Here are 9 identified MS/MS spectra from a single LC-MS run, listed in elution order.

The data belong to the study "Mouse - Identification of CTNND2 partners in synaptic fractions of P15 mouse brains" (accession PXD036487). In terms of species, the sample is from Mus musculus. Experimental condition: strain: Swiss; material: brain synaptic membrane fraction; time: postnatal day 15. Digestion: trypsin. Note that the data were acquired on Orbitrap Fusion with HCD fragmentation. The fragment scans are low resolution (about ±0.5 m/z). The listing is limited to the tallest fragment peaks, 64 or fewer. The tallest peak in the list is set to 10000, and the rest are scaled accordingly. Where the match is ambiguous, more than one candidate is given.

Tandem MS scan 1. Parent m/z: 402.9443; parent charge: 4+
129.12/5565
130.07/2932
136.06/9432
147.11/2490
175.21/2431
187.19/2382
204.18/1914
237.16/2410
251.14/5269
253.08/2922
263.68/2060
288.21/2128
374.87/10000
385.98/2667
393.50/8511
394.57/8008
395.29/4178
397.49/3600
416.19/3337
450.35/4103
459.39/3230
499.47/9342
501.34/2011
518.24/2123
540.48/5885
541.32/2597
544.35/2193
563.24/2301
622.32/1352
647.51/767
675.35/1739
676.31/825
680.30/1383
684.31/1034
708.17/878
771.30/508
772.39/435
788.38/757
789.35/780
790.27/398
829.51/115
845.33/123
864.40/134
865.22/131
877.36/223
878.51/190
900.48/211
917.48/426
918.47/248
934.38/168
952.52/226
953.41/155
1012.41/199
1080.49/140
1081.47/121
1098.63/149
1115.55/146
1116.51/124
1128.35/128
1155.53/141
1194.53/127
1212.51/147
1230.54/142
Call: IHDYYEHRYQGK (0.99)
Mods: none
Matched peaks: 136.06 imm(Y) | 499.47 y11+++ | 540.48 y8++ | 129.12 y1-H2O+ | 251.14 b2+ | 450.35 y7-H2O++ | 459.39 y7++ | 147.11 y1+ | 187.19 y2-NH3+ | 263.68 y6+++ | 501.34 a4+ | 204.18 y2+ | 680.30 y10++ | 622.32 y9++ | 788.38 y6+ | 771.30 y6-NH3+ | 917.48 y7+ | 918.47 y7+ isotope | 900.48 y7-NH3+ | 1080.49 y8+ | 1081.47 y8+ isotope

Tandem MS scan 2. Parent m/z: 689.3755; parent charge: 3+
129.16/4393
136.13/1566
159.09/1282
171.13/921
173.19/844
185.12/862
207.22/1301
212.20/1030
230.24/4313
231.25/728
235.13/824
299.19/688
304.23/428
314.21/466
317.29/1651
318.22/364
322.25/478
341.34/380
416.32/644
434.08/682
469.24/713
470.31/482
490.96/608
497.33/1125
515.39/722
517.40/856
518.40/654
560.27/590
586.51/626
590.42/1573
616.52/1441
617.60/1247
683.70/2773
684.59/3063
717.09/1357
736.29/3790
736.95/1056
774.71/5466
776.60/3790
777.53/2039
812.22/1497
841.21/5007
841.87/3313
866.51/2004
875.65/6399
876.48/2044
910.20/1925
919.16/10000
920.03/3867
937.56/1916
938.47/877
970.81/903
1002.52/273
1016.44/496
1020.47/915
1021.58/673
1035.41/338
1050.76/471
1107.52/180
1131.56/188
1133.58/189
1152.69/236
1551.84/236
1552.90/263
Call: TKSPTPESSTIASYVTLRK (0.99)
Mods: none
Matched peaks: 919.16 y17++ | 875.65 y16++ | 129.16 y1-H2O+ | 230.24 b2+ | 776.60 y14++ | 683.70 precursor-H2O+++ | 866.51 y7+ | 910.20 y17-H2O++ | 937.56 y8+ | 317.29 b3+ | 136.13 imm(Y) | 616.52 y5+ | 717.09 b14-H2O++ | 159.09 b3++ | 497.33 b5-H2O+ | 212.20 b2-H2O+ | 938.47 y8+ isotope | 517.40 y4+ | 515.39 b5+ | 469.24 y8++ | 299.19 b3-H2O+ | 434.08 y7++ | 416.32 y3+ | 1016.44 b10+ | 1050.76 y9+ | 1552.90 y14+ isotope | 1551.84 y14+

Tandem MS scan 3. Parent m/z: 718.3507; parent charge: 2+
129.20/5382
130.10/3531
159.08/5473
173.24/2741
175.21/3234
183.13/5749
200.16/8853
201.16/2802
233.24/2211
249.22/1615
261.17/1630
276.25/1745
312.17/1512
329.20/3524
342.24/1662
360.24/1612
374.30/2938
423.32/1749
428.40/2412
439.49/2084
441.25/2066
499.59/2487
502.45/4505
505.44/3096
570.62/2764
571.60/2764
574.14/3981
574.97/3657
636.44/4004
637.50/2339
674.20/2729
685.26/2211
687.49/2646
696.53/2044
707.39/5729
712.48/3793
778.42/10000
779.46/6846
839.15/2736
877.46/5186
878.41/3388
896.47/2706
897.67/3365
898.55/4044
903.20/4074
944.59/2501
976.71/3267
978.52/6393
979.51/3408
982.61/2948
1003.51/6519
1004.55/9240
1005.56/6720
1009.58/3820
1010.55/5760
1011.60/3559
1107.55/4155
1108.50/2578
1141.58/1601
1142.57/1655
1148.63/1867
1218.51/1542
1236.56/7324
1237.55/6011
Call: AQEETVAAMMNIK (0.99)
Mods: none
Matched peaks: 778.42 y7+ | 200.16 b2+ | 1236.56 y11+ | 978.52 y9+ | 1237.55 y11+ isotope | 183.13 b2-NH3+ | 707.39 y6+ | 129.20 y1-H2O+ | 877.46 y8+ | 1107.55 y10+ | 636.44 y5+ | 329.20 b3+ | 979.51 y9+ isotope | 878.41 y8+ isotope | 505.44 y4+ | 374.30 y3+ | 1108.50 y10+ isotope | 439.49 y8++ | 441.25 b4-NH3+ | 1218.51 y11-H2O+ | 312.17 b3-NH3+

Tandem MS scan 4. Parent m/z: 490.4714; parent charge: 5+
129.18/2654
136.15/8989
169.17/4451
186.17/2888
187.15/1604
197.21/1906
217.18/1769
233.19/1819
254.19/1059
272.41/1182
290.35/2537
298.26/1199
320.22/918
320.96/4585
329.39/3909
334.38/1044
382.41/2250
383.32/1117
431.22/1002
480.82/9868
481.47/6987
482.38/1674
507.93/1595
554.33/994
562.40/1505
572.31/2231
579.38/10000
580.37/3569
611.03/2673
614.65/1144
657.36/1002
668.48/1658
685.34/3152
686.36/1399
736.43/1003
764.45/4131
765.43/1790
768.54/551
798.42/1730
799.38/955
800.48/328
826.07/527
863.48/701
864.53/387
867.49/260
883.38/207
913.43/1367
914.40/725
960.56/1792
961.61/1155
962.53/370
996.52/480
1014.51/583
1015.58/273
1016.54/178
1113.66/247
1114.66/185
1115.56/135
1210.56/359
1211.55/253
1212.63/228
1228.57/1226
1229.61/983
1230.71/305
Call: GERQTIIDTVDPYPVGKPPLPR (0.99)
Mods: none
Matched peaks: 579.38 y5+ | 480.82 y9++ | 136.15 imm(Y) | 764.45 y7+ | 580.37 y5+ isotope | 685.34 b6+ | 611.03 y11++ | 290.35 y5++ | 572.31 b5+ | 960.56 y9+ | 765.43 y7+ isotope | 798.42 b7+ | 668.48 y12++ | 507.93 b9++ | 562.40 y10++ or y5-NH3+ | 686.36 b6+ isotope | 913.43 b8+ | 1228.57 b11+ | 961.61 y9+ isotope | 614.65 b11++ | 254.19 y2-H2O+ | 657.36 a6+ | 554.33 b5-H2O+ | 1229.61 b11+ isotope | 799.38 b7+ isotope | 914.40 b8+ isotope | 863.48 y8+ | 1014.51 b9+ | 768.54 y14++ | 826.07 y15++ | 996.52 b9-H2O+ | 864.53 y8+ isotope | 1210.56 b11-H2O+ | 1015.58 b9+ isotope | 1113.66 b10+ | 1114.66 b10+ isotope

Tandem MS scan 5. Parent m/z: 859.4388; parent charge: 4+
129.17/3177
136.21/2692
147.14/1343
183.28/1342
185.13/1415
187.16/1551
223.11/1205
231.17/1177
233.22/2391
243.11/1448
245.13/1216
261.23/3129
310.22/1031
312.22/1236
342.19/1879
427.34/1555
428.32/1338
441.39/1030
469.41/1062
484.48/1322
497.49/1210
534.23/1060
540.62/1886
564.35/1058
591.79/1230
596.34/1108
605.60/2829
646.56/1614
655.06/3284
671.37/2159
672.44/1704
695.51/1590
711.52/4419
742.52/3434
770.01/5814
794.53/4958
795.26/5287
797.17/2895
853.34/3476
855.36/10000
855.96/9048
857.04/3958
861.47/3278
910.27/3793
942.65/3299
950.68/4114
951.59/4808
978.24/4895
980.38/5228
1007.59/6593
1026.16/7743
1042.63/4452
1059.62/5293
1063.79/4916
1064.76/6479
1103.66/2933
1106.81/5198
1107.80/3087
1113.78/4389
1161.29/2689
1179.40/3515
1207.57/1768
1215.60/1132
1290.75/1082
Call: FLVHNVKELEVLLM[Oxidation]CNKSYCAEIAHNVSSK (0.99)
Mods: oxidation on M14
Matched peaks: 1026.16 y27+++ | 1007.59 y18++ | 980.38 y26+++ | 794.53 b20+++ | 711.52 b12++ | 1113.78 y20++ | 742.52 y7+ | 655.06 b11++ | 129.17 y1-H2O+ | 261.23 b2+ | 605.60 b10++ | 136.21 imm(Y) | 233.22 a2+ | 671.37 y6+ | 342.19 b3-H2O+ | 243.11 b2-H2O+ | 147.14 y1+ | 484.48 b8++ | 497.49 b4+ | 469.41 a4+ | 534.23 y5+

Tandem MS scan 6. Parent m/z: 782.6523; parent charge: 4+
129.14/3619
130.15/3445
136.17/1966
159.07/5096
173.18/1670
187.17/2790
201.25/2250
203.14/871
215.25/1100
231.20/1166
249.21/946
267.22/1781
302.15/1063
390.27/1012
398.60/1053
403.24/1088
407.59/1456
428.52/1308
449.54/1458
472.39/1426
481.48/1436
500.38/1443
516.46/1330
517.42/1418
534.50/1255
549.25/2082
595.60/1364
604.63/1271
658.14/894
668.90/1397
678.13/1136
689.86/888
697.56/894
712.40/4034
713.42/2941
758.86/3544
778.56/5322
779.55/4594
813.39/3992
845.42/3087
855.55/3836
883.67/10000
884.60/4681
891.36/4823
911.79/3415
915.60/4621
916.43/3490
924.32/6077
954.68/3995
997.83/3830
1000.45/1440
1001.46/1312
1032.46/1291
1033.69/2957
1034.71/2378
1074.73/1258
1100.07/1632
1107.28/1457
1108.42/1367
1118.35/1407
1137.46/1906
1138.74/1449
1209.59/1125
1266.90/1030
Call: HEEEAFTAFTAKPEDRLNSVPYPPLLR (0.99)
Mods: none
Matched peaks: 883.67 y15++ | 778.56 precursor-H2O++++ | 915.60 b8+ | 954.68 y8+ | 855.55 y7+ | 997.83 y26+++ | 758.86 b20+++ or y6+ | 911.79 y24+++ | 1033.69 y18++ | 201.25 y3++ | 136.17 imm(Y) | 1137.46 b20++ | 267.22 b2+ | 1107.28 y19++ | 1138.74 y10-NH3+ | 595.60 y5+ | 428.52 y7++ | 1266.90 y22++ | 249.21 b2-H2O+ | 689.86 y18+++

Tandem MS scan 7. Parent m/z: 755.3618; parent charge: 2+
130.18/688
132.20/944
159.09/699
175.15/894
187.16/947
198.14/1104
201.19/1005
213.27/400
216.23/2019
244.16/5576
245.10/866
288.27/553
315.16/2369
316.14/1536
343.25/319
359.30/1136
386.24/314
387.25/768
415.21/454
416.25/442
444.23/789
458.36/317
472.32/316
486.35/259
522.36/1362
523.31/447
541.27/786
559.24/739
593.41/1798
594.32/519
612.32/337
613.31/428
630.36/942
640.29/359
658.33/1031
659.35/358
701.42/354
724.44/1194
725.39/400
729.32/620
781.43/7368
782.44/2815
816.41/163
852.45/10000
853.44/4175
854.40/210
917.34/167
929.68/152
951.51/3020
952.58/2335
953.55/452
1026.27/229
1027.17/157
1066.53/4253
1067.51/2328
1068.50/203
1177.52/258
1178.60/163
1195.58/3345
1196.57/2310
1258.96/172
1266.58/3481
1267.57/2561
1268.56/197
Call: GWAEDVAGMAYALR (0.99)
Mods: none
Matched peaks: 852.45 y8+ | 781.43 y7+ | 244.16 b2+ | 1066.53 y10+ | 853.44 y8+ isotope | 1266.58 y12+ | 1195.58 y11+ | 951.51 y9+ | 782.44 y7+ isotope | 1267.57 y12+ isotope | 315.16 b3+ | 952.58 y9+ isotope | 1067.51 y10+ isotope | 1196.57 y11+ isotope | 216.23 a2+ | 593.41 y5+ | 522.36 y4+ | 724.44 y6+ | 359.30 y3+ | 658.33 b6+ | 630.36 a6+ | 175.15 y1+ | 444.23 b4+ | 541.27 b5-H2O+ | 559.24 b5+ | 159.09 imm(W) | 729.32 b7+ | 288.27 y2+ | 594.32 y5+ isotope | 523.31 y4+ isotope | 725.39 y6+ isotope | 640.29 b6-H2O+ | 659.35 b6+ isotope | 701.42 a7+ | 1177.52 y11-H2O+ | 917.34 b9+

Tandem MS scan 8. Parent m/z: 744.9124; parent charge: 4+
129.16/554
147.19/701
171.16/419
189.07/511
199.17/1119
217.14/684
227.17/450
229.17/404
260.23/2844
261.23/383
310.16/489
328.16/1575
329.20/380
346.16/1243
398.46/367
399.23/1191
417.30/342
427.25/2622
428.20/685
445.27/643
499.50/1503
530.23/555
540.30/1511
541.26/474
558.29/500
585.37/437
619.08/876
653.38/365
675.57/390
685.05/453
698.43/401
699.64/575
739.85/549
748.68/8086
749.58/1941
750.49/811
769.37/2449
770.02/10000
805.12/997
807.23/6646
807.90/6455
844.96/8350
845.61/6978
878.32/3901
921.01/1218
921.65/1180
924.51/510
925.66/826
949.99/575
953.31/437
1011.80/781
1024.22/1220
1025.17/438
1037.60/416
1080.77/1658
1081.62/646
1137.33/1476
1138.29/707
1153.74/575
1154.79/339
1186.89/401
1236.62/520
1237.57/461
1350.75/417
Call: ESEVLIGNLGDKLIPPQDILRDVSDLK (0.99)
Mods: none
Matched peaks: 844.96 y23+++ | 748.68 y13++ | 807.23 y22+++ | 878.32 y24+++ | 260.23 y2+ | 427.25 b4-H2O+ | 328.16 b3-H2O+ | 540.30 b5-H2O+ | 499.50 y13+++ | 346.16 b3+ | 921.01 y25+++ | 199.17 b2-H2O+ | 805.12 y14++ | 925.66 y16++ | 1011.80 y18++ | 147.19 y1+ | 428.20 b4-H2O+ isotope | 217.14 b2+ | 949.99 y26+++ | 1153.74 y21++ | 129.16 y1-H2O+ | 189.07 a2+ | 558.29 b5+ | 541.26 b5-H2O+ isotope | 685.05 b13++ | 653.38 b6-H2O+

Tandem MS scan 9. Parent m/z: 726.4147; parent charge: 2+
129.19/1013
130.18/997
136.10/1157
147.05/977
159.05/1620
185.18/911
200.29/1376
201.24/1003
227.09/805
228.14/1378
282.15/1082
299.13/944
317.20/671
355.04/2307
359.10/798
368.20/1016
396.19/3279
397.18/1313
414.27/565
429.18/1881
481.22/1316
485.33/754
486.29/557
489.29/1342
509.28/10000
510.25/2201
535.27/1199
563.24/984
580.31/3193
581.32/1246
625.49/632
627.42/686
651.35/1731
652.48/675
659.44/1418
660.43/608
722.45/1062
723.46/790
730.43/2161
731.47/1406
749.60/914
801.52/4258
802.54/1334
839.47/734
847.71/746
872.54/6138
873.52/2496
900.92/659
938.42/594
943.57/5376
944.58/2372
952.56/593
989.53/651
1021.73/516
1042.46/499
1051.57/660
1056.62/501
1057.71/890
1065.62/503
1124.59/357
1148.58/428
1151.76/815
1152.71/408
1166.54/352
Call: [Gln->pyro-Glu]-QGLNLAAAAAVTAAVK (0.99)
Mods: cyclisation to pyroglutamate on the N-terminus
Matched peaks: 509.28 b5+ | 872.54 y10+ | 943.57 y11+ | 801.52 y9+ | 396.19 b4+ | 580.31 b6+ | 873.52 y10+ isotope | 944.58 y11+ isotope | 510.25 b5+ isotope | 730.43 y8+ | 651.35 b7+ | 659.44 y7+ | 228.14 y2-H2O+ | 489.29 y5+ | 802.54 y9+ isotope | 481.22 a5+ | 581.32 b6+ isotope | 282.15 b3+ | 722.45 b8+ | 368.20 a4+ | 129.19 y1-H2O+ | 563.24 b6-NH3+ | 147.05 y1+ | 299.13 y3-H2O+ | 652.48 b7+ isotope | 317.20 y3+ | 660.43 y7+ isotope | 1056.62 y12+